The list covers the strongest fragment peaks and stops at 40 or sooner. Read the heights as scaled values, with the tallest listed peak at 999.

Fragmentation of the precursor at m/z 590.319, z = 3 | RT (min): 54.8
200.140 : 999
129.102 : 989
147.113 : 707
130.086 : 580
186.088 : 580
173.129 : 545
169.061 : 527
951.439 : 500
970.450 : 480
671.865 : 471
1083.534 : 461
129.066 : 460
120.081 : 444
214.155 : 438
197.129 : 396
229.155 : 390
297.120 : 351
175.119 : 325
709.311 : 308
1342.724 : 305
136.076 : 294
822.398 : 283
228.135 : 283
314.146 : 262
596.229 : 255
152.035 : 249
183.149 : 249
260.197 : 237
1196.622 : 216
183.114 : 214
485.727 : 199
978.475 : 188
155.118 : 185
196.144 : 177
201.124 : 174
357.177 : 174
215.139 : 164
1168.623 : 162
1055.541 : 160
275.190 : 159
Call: GQQIPLTERDEELIK
Certainty: probable, 90%
Close rivals: -
Modified residues: none; Share of listed intensity explained: 34%; Backbone bonds with an ion: 5 of 14; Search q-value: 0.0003; Taxon: Treponema denticola; Measured neutral mass: 1767.935 Da
Assigned peaks:
ion	m/z
y1-H2O	129.10
y1-NH3	130.09
y1	147.11
b2-NH3	169.06
b2	186.09
y2	260.20
b3-NH3	297.12
b3	314.15
y11^2	671.87
y11	1342.72

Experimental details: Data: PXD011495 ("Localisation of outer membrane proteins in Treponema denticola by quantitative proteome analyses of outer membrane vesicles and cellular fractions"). The sample was sourced from Treponema denticola ATCC 35405. Conditions of this sample: strain: ATCC 35405. The protein sample was treated with trypsin for digestion. MS2 spectra: HCD, acquired on Q Exactive.